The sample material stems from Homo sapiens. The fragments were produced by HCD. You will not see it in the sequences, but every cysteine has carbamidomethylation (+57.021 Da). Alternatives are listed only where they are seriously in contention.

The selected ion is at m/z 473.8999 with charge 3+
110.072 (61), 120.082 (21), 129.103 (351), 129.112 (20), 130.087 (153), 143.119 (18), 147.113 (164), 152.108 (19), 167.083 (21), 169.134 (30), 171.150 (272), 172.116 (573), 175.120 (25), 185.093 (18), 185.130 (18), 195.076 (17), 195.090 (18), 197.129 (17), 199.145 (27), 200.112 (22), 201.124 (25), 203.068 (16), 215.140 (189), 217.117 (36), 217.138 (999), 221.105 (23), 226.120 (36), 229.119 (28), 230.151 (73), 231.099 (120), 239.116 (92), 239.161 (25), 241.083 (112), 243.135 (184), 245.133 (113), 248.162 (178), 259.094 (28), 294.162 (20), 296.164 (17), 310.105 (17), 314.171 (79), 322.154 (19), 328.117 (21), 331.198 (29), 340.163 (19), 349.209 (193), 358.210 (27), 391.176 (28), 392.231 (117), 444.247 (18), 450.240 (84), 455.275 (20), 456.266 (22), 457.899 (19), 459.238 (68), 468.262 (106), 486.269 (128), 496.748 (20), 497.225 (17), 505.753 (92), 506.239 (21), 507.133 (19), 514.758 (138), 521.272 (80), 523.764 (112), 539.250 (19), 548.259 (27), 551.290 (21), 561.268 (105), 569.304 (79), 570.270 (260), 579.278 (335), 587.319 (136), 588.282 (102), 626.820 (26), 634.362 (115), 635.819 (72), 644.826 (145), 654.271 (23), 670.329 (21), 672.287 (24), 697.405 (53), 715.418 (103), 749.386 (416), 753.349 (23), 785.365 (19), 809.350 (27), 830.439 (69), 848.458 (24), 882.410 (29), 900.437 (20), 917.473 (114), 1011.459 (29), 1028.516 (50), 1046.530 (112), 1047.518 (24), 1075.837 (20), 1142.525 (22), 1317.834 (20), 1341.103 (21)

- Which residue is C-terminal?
  Lysine (K)

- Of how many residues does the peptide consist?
  12 residues long.

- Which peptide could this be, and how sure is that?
  MLEESDKTHTTK
Confidence: 99%

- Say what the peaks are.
  y1: 147.113
y2: 248.162
y3: 349.209
y4: 486.269
y5: 587.319
y5²⁺: 294.162
y6: 715.418
y6²⁺: 358.210
y7: 830.439
y8: 917.473
y8²⁺: 459.238
y9: 1046.530
y9²⁺: 523.764
y10²⁺: 588.282
y11²⁺: 644.826
b2: 245.133
y1-H2O: 129.103
y1-NH3: 130.087
y2-H2O: 230.151
y3-H2O: 331.198
y4-H2O: 468.262
y5-H2O: 569.304
y6-H2O: 697.405
y8-NH3: 900.437
y8-H2O²⁺: 450.240
y9-H2O: 1028.516
y9-H2O²⁺: 514.758
y10-H2O²⁺: 579.278
y11-H2O²⁺: 635.819
a2: 217.138
internal-SD: 203.068
internal-LE-CO: 215.140
internal-TH-H2O: 221.105
internal-EE-CO: 231.099
internal-TH: 239.116
internal-EE-H2O: 241.083
internal-LE: 243.135
internal-EE: 259.094
internal-THT-H2O: 322.154
internal-THT: 340.163
imm H: 110.072